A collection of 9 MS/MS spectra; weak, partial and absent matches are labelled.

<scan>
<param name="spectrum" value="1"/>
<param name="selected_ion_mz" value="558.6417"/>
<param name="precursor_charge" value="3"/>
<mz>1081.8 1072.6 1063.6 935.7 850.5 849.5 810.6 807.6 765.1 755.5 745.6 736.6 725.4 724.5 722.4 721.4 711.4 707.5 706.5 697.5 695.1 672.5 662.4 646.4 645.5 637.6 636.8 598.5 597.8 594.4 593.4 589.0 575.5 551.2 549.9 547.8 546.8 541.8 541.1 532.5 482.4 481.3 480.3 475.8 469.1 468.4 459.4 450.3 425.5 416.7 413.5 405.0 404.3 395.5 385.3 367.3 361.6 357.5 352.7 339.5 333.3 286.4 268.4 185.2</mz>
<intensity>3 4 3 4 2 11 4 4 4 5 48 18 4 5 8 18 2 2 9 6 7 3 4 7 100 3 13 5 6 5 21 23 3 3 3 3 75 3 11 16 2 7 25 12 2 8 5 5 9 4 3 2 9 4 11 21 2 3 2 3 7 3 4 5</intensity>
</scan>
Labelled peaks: no assignments
Candidate: unidentified
Measured neutral mass: 1672.903 Da

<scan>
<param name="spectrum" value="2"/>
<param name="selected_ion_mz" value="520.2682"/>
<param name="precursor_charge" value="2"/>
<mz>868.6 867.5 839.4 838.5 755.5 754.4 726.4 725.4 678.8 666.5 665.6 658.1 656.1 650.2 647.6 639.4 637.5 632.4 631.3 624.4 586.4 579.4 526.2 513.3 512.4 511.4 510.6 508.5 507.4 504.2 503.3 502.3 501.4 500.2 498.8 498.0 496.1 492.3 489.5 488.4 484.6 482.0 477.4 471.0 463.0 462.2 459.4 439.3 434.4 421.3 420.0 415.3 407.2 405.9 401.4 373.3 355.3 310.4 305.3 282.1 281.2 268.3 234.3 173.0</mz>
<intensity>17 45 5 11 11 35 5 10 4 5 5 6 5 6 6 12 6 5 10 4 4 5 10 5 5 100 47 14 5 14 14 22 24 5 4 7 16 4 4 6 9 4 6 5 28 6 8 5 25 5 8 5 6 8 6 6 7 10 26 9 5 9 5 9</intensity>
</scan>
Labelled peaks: 439.3 [y3 +EYK]; 526.2 [y4 +S]; 639.4 [y5 +L]; 754.4 [y6 +D]; 867.5 [y7 +I]; 434.4 [y7^2]; 173.0 [b2 +AT]; 401.4 [b4 +ID]; 421.3 [y3-H2O]; 268.3 [b3-H2O]; 511.4 [parent-H2O^2]; 755.5 [y6 M+1]; 868.6 [y7 M+1]
Candidate: ATIDLSEYK - 95%
PTMs: none | Error: -1.4 ppm | Share of listed intensity explained: 39% | Measured neutral mass: 1038.522 Da

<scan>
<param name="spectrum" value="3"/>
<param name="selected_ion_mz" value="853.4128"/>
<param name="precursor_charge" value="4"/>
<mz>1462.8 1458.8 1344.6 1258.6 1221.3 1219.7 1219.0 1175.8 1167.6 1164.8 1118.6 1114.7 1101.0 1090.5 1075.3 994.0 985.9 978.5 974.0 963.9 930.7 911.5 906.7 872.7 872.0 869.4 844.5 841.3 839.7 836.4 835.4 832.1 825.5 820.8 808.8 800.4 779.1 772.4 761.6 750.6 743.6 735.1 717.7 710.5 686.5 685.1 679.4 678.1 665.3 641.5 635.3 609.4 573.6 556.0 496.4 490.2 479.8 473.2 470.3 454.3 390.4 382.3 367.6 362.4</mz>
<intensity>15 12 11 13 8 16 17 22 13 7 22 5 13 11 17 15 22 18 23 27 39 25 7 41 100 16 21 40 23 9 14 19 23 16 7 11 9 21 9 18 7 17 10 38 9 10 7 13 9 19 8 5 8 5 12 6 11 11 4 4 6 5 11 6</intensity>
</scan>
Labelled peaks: no assignments
Candidate: unidentified
Measured neutral mass: 3409.622 Da

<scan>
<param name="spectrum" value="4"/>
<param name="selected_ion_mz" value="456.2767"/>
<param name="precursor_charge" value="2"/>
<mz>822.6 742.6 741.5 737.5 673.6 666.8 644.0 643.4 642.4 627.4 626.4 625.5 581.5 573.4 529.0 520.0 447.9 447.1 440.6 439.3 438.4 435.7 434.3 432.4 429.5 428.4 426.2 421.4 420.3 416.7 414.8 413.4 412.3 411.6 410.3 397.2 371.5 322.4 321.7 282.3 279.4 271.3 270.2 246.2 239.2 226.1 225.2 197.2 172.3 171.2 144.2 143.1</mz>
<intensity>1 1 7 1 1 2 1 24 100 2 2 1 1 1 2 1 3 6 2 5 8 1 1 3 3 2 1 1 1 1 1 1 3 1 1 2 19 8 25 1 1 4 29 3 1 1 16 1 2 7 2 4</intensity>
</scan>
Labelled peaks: no assignments
Candidate: unidentified
Measured neutral mass: 910.539 Da

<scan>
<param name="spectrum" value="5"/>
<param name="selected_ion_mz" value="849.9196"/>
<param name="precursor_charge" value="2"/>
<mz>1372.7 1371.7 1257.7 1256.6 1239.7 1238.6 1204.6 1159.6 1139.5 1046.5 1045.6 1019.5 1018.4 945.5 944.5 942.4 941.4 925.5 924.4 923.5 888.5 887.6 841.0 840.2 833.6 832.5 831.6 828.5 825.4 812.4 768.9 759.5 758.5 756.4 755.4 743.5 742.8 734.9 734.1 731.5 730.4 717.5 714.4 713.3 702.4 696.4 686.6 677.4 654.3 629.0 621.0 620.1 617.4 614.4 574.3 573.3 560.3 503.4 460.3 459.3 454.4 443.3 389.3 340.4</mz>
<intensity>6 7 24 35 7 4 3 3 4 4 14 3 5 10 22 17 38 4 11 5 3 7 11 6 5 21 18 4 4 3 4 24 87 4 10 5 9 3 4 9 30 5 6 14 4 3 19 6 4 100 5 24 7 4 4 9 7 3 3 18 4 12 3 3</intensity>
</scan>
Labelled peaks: no assignments
Candidate: no reliable match
Measured neutral mass: 1697.825 Da

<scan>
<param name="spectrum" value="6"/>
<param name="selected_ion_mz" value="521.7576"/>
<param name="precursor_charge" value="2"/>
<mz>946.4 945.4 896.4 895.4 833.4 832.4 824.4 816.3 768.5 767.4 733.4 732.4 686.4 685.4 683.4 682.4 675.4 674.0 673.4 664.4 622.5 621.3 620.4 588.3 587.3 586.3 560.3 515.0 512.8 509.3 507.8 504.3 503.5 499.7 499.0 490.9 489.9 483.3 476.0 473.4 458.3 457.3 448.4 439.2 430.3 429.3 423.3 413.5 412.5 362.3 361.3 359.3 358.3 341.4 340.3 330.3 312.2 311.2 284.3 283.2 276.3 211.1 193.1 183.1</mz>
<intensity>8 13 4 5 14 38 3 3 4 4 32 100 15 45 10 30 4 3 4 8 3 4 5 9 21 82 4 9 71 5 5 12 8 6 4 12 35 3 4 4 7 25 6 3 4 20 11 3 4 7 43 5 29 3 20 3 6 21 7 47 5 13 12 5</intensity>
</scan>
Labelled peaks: no assignments
Candidate: no reliable match
Measured neutral mass: 1041.501 Da

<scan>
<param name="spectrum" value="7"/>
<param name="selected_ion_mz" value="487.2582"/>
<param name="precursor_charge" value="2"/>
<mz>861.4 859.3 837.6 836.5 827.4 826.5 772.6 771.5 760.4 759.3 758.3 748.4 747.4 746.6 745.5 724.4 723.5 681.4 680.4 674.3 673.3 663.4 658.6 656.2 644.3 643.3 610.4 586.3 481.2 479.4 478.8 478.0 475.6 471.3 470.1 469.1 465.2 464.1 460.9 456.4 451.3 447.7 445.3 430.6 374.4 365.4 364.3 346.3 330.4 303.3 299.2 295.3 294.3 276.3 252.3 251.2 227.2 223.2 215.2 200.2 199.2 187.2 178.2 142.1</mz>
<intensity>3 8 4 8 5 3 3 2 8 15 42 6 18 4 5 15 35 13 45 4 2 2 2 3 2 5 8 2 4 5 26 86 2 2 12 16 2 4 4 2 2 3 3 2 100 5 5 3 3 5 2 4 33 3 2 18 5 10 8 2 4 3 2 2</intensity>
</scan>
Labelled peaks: 294.3 [y2 +FK]; 610.4 [y5 +SND]; 723.5 [y6 +I]; 836.5 [y7 +L]; 251.2 [b2 +HL]; 364.3 [b3 +I]; 451.3 [b4 +S]; 680.4 [b6 +ND]; 827.4 [b7 +F]; 276.3 [y2-H2O]; 346.3 [b3-H2O]; 663.4 [b6-NH3]; 223.2 [a2]; 478.0 [parent-H2O^2]; 681.4 [b6 M+1]; 724.4 [y6 M+1]; 837.6 [y7 M+1]
Candidate: HLISNDFK - 90%
PTMs: none | Error: -1.1 ppm | Share of listed intensity explained: 44% | Measured neutral mass: 972.502 Da

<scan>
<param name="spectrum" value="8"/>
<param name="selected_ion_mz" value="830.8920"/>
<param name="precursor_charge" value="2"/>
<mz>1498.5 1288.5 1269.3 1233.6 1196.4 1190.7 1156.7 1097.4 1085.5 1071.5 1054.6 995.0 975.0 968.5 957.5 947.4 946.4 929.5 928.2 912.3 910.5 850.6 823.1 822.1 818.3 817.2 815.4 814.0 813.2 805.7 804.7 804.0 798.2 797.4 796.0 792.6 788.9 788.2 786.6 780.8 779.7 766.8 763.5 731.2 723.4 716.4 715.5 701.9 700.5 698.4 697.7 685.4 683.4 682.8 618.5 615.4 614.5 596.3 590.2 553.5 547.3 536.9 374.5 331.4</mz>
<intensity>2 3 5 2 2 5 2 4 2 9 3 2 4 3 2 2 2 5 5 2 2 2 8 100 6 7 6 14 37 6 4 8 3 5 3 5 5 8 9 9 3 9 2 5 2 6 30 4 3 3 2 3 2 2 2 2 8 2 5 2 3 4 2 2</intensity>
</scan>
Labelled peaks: 547.3 [y5]; 618.5 [y6 +A]; 715.5 [y7 +P]; 957.5 [y9 +EL]; 1071.5 [y10 +N]; 766.8 [y15^2]; 590.2 [b6]; 946.4 [b9 +NEL]; 698.4 [y7-NH3]; 1054.6 [y10-NH3]; 815.4 [b8-H2O]; 929.5 [b9-NH3]; 1097.4 [b11-NH3]; 822.1 [parent-H2O^2]; 716.4 [y7 M+1]
Candidate: ESGNSDNELPAGTNKK - 90%
PTMs: none | Error: -0.3 ppm | Share of listed intensity explained: 45% | Measured neutral mass: 1659.769 Da

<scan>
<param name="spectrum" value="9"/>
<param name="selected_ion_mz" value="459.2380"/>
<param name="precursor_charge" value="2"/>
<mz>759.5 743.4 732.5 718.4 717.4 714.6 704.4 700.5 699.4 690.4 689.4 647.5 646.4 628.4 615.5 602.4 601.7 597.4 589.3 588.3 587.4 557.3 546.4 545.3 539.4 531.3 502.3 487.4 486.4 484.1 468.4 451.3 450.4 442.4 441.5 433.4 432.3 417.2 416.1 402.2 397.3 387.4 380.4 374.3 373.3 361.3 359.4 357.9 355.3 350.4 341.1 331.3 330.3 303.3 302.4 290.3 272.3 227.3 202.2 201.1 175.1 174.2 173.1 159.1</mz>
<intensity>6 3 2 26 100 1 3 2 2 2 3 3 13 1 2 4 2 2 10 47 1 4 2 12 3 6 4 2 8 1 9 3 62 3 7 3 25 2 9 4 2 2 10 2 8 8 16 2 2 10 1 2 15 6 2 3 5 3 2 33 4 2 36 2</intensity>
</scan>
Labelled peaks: no assignments
Candidate: no reliable match
Measured neutral mass: 916.461 Da

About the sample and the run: Species listed for the study: Bathymodiolus thermophilus and Bathymodiolus azoricus. Sample details: material: gill tissue. Proteins were subjected to digestion with trypsin. Low-resolution MS/MS; allow 0.5 m/z on fragment masses.